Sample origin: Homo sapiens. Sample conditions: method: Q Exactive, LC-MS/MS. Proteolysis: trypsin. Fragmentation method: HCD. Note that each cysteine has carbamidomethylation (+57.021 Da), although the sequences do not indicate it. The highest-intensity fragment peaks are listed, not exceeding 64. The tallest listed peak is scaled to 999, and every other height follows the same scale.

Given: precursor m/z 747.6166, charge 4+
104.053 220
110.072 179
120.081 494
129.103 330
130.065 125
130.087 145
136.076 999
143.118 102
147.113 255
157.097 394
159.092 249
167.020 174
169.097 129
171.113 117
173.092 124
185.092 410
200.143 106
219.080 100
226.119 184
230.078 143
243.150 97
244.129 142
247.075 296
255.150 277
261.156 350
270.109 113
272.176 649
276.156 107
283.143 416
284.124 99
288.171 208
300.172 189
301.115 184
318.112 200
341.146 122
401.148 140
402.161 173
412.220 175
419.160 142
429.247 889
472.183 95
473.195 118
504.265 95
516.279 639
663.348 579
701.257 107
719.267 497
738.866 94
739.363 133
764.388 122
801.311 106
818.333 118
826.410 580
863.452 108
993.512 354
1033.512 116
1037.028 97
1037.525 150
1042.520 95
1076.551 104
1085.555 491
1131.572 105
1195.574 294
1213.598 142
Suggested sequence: MDATANDVPSPYEVRGFPTIYFSPANK
Confidence in the match: very high
Mods: none
Molecular formula: C135H199N33O42S
Calculated monoisotopic mass: 2986.4171 Da
Error: +6.7 ppm
Bond coverage: 14 of 26
Order not fixed by the main ion series: M1-D2, A5-D7, P11-Y12, E13-I20, P24-A25
Ions assigned: immonium M = 104.053 | immonium F = 120.081 | y1-H2O = 129.103 | y1-NH3 = 130.087 | immonium Y = 136.076 | y1 = 147.113 | internal PS-CO = 157.097 | internal PA = 169.097 | internal AT = 173.092 | internal PS = 185.092 | a2 = 219.080 | internal ND = 230.078 | y2-NH3 = 244.129 | b2 = 247.075 | y2 = 261.156 | internal PAN = 283.143 | internal AND = 301.115 | b3 = 318.112 | b4-H2O = 401.148 | internal TAND = 402.161 | y4-NH3 = 412.220 | b4 = 419.160 | y4 = 429.247 | b5-H2O = 472.183 | y5 = 516.279 | y6 = 663.348 | b7-H2O = 701.257 | b7 = 719.267 | b8-NH3 = 801.311 | b8 = 818.333 | y7 = 826.410 | y15^2+ = 863.452 | y17^2+ = 993.512 | y18^2+ = 1037.028 | y18^2+ 13C = 1037.525 | y19-H2O^2+ = 1076.551 | y19^2+ = 1085.555